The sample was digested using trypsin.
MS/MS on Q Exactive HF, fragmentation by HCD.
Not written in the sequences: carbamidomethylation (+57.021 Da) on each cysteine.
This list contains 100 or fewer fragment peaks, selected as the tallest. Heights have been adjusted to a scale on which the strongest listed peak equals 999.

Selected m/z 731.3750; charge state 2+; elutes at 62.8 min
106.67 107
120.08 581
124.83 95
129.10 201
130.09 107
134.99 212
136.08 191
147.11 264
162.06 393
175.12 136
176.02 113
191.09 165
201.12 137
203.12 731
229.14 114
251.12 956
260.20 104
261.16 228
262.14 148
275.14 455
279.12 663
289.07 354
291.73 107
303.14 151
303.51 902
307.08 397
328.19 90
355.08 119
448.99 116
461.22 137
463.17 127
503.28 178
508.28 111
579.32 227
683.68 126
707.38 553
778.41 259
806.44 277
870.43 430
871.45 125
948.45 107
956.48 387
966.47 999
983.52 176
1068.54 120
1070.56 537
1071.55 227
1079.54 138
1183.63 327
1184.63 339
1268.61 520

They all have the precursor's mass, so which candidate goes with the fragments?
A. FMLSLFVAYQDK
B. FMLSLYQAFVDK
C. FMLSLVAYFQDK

The answer is B. Matched b and y ions by option: 7 for A, 10 for B and 7 for C.

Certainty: 99%
Peak annotations: 120.08 -> immonium F, 129.10 -> y1-H2O+, 130.09 -> y1-NH3+, 136.08 -> immonium Y, 147.11 -> y1+, 251.12 -> a2+, 262.14 -> y2+, 279.12 -> b2+, 461.22 -> b4-H2O+, 508.28 -> y4+, 579.32 -> y5+, 707.38 -> y6+, 870.43 -> y7+, 983.52 -> y8+, 1070.56 -> y9+, 1183.63 -> y10+, 1184.63 -> y10+ iso1